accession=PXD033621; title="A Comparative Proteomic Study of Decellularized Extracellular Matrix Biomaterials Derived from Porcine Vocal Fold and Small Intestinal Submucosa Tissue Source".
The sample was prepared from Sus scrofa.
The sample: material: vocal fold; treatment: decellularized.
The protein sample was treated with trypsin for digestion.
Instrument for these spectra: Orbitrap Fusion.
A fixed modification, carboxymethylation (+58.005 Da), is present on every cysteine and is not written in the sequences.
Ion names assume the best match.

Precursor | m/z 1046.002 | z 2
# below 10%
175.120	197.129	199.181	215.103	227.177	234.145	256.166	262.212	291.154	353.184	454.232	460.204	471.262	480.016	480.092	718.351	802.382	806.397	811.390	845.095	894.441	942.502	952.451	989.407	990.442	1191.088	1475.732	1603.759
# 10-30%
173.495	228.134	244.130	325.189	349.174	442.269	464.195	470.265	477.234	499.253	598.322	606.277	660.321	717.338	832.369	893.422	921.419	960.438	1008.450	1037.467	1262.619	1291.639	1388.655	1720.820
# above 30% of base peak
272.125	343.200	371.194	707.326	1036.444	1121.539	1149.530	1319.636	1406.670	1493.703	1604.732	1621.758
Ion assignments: internal IL-CO at 199.181; b_2+ at 215.103; internal IL at 227.177; internal VQ at 228.134; y_2+ at 234.145; a_3+ at 244.130; internal GVV at 256.166; b_3+ at 272.125; a_4+ at 343.200; y_3+ at 349.174; b_4-H2O+ at 353.184; b_4+ at 371.194; a_5+ at 442.269; y_4-NH3+ at 460.204; b_5+ at 470.265; y_4+ at 477.234; b_6+ at 598.322; y_5+ at 606.277; y_12++ at 660.321; y_6+ at 707.326; y_15-H2O++ at 802.382; y_7+ at 806.397; y_15++ at 811.390; y_8+ at 921.419; b_10+ at 942.502; y_9+ at 1036.444; y_10+ at 1149.530; y_11+ at 1262.619; y_12+ at 1319.636; y_13-H2O+ at 1388.655; y_13+ at 1406.670; y_14+ at 1493.703; y_15-H2O+ at 1603.759; y_15-NH3+ at 1604.732; y_15+ at 1621.758; y_16+ at 1720.820
Candidate peptides:
  VDGVVQSSGILDS(fo)VTEQDSK (prob. 70%)
Precursor neutral mass: 2089.989 Da